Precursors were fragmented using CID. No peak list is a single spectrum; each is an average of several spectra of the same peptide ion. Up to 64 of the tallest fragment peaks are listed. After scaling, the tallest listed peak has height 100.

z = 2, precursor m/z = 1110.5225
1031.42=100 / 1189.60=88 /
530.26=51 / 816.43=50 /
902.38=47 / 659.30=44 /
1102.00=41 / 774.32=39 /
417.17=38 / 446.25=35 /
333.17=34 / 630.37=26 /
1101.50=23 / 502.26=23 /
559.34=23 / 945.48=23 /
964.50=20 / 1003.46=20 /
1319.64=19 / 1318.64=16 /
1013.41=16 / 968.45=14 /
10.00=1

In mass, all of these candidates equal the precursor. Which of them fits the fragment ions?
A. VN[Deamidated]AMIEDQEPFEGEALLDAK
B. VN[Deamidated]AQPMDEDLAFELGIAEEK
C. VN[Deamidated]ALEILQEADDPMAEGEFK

VN[Deamidated]AMIEDQEPFEGEALLDAK, labeled A. b and y ion matches: 15 for A, 1 for B and 1 for C.

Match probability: 99%
Annotation: 1031.42 (b9), 1189.60 (y11), 530.26 (b5), 816.43 (y8), 902.38 (b8), 659.30 (b6), 1102.00 (prec-NH3^2), 774.32 (b7), 417.17 (b4), 446.25 (y4), 333.17 (y3), 630.37 (y6), 1101.50 (prec-H2O^2), 502.26 (a5), 559.34 (y5), 945.48 (y9), 1003.46 (y18^2), 1319.64 (y12+i), 1318.64 (y12), 1013.41 (b9-H2O)